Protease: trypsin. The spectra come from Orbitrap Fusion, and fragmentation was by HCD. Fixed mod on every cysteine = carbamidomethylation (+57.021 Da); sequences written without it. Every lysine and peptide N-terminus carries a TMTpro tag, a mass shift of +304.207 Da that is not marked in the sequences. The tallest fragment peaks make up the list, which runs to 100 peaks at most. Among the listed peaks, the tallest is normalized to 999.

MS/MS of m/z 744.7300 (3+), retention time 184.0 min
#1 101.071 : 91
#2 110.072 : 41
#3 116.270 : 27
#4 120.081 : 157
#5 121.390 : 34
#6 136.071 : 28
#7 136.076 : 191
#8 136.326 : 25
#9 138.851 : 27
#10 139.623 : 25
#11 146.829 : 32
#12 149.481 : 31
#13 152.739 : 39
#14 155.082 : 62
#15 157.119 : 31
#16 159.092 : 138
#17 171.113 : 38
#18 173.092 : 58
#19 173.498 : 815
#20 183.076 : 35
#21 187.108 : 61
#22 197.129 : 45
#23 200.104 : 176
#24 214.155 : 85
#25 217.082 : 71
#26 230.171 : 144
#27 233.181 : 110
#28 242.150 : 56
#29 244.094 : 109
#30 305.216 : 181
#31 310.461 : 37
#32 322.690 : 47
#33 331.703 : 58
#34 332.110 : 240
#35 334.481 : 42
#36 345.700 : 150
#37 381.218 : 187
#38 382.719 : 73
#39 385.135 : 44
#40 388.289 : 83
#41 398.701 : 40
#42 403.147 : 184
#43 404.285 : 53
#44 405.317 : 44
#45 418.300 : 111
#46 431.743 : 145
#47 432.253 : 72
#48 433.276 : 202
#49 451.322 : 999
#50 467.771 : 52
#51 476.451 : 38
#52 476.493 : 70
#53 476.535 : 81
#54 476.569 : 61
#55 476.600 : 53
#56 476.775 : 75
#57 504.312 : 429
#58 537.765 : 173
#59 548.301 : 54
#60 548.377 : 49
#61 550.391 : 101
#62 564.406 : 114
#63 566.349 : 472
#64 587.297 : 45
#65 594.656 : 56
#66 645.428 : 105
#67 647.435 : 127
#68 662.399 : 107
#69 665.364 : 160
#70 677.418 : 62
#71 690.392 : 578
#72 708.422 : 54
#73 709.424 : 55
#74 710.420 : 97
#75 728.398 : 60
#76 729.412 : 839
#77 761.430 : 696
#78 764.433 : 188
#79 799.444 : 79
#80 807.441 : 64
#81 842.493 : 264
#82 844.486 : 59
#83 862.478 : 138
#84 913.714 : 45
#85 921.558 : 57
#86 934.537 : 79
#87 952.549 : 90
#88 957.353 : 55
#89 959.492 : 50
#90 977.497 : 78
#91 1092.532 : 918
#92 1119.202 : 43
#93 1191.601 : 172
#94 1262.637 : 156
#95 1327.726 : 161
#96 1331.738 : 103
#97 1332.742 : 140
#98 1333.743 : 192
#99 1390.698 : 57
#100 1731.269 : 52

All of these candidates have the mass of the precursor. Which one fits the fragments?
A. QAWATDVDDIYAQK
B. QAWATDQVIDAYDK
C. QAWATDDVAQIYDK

Result: C, QAWATDDVAQIYDK.

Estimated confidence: 0.99
Explained peaks: 451.322 is y1+ | 1092.532 is b7+ | 729.412 is y3+ | 761.430 is b4+ | 690.392 is b3+ | 566.349 is y2+ | 504.312 is b2+ | 842.493 is y4+ | 332.110 is internal-TDD | 433.276 is b1+ | 136.076 is Y immonium | 403.147 is internal-ATDD | 305.216 is cleaved tag | 200.104 is internal-AQ | 1191.601 is b8+ | 1262.637 is b9+ | 862.478 is b5+ | 159.092 is W immonium | 662.399 is a3+ | 101.071 is Q immonium | 952.549 is y5-H2O+ | 214.155 is internal-QI-CO | 977.497 is b6+ | 476.775 is y5-H2O++ | 217.082 is internal-TD | 155.082 is internal-AT-H2O | 173.092 is internal-AT | 1390.698 is b10+ | 242.150 is internal-QI | 959.492 is b6-H2O+ | 171.113 is internal-VA